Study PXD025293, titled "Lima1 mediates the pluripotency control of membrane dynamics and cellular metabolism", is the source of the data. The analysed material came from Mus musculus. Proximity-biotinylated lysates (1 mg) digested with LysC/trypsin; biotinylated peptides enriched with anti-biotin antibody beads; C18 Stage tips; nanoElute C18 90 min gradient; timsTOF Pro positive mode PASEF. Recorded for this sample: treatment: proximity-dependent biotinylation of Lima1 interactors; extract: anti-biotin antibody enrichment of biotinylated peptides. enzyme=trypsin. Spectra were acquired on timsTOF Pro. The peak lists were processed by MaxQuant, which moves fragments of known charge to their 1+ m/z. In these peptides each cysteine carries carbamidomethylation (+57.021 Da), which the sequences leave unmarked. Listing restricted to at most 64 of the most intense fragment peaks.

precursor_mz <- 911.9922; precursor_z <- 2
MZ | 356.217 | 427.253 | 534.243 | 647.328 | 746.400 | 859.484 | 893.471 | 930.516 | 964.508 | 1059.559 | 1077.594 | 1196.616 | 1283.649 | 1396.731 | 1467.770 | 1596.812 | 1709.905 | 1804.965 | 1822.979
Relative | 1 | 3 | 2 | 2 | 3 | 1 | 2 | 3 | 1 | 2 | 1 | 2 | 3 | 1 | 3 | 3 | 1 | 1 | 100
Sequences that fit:
#1 LIEALSHEAIVLAACGR [almost certain]
Modified residues: only the fixed ones | Calculated mass: 1821.9771 Da | Mass error: -4.0 ppm | From protein: Protein RCC2 (Rcc2, Q8BK67) | Species: Mus musculus | Order not fixed by the main ion series: A13-R17
Peak identities:
534.243 y5
647.328 y6
746.400 y7
859.484 y8
930.516 y9
1059.559 y10
1196.616 y11
1283.649 y12
1396.731 y13
1467.770 y14
1596.812 y15
1709.905 y16
356.217 b3
427.253 b4
893.471 b8
964.508 b9
1077.594 b10
1822.979 precursor